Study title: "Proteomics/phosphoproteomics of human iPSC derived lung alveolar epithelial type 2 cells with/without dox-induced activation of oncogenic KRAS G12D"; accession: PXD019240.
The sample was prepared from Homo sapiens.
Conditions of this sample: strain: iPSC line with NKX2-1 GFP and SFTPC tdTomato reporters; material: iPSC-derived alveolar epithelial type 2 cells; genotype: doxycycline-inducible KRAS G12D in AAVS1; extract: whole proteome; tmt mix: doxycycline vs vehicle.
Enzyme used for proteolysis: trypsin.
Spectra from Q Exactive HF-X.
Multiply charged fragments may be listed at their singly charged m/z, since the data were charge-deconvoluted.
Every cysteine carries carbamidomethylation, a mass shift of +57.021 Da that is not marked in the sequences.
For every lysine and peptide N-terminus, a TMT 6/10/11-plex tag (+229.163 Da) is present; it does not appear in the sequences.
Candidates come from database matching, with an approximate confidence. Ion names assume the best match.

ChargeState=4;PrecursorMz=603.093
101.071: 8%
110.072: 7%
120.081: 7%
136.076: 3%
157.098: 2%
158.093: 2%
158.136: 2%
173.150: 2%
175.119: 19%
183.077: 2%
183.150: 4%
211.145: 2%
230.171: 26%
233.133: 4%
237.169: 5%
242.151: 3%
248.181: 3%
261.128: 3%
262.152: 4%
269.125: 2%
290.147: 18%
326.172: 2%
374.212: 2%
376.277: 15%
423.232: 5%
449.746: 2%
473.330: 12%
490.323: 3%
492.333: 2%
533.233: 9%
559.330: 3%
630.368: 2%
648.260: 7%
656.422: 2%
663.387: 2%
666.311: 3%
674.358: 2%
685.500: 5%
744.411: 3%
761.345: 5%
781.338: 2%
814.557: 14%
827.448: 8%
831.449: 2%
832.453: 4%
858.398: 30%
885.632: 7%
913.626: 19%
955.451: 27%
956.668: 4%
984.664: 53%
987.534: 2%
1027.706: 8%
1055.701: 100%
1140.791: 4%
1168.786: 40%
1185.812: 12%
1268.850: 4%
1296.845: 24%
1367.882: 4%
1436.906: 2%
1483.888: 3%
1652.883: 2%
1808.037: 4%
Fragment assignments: 175.119 [y1], 290.147 [y2], 533.233 [y4], 648.260 [y5], 761.345 [y6], 858.398 [y7], 955.451 [y8], 814.557 [b3], 913.626 [b4], 984.664 [b5], 1055.701 [b6], 1168.786 [b7], 1296.845 [b8], 1367.882 [b9], 158.093 [y1-NH3], 1436.906 [b10-H2O], 885.632 [a4], 956.668 [a5], 1027.706 [a6], 1140.791 [a7], 1268.850 [a8], 183.150 [PL-CO internal], 211.145 [PL internal], 242.151 [LQ internal], 326.172 [PLD internal], 666.311 [PPLDQD internal], 101.071 [immonium Q], 230.171 [tag ion]
Candidate: KVQVAALQASPPLDQDDR [firm, 99%]
Mods: only the fixed ones; Taxon: Homo sapiens; Measured neutral mass: 2408.343 Da